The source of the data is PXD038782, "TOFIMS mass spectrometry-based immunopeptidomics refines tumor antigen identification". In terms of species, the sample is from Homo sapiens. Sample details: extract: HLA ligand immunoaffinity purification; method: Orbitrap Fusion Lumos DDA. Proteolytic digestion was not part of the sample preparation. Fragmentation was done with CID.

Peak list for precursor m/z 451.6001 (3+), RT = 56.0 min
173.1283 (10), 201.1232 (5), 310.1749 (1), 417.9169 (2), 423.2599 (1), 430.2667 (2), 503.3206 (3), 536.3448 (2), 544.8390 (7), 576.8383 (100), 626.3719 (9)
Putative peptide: TVM[+15.9949]ELVKIIYK 99%
Elemental formula: C63H109N13O17S
Precursor mass error: -0.0 ppm
Share of listed intensity explained: 100%
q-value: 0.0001
From protein: Endoribonuclease LACTB2 (LACTB2, Q53H82)
Precursor neutral mass: 1351.778 Da
Residues whose order the peaks leave open: E4-K7, Y10-K11
What each peak is: 173.13 a2, 201.12 b2, 310.17 y2, 417.92 y10+++, 423.26 y3, 430.27 precursor-CH4SO+++, 503.32 y8++, 536.34 y4, 544.84 y9-CH4SO++, 576.84 y9++, 626.37 y10++